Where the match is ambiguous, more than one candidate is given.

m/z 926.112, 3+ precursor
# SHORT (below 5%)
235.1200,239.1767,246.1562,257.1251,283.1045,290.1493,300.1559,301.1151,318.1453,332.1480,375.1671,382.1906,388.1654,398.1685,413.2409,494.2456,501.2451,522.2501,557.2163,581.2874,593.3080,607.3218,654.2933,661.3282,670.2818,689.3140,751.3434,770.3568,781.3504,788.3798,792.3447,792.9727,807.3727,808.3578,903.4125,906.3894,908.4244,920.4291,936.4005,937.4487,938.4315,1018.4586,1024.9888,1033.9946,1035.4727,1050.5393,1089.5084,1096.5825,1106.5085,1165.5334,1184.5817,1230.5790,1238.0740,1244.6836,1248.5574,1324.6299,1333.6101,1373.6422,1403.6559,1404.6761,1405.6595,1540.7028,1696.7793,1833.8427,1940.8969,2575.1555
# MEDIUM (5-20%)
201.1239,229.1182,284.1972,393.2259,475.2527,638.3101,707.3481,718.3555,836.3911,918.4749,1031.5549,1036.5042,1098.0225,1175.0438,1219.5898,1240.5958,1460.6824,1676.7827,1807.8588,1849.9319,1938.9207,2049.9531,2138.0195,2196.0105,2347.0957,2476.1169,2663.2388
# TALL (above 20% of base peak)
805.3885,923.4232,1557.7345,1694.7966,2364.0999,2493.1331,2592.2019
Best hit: no confident match
Observed mass: 2775.314 Da

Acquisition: The sample comes from Sordaria macrospora. Sample details: material: mycelium; medium: Sordaria Westergaard's medium with 50 nM biotin and 40 mg/L arginine; time: 4 days growth; treatment: biotin boost 10 µM, 30 min; extract: biotin affinity purification (Strep-Tactin). Peptides were generated by digestion with trypsin. Instrument of acquisition: Q Exactive HF. Where isotope peaks gave a fragment's charge, it was converted to its singly charged m/z.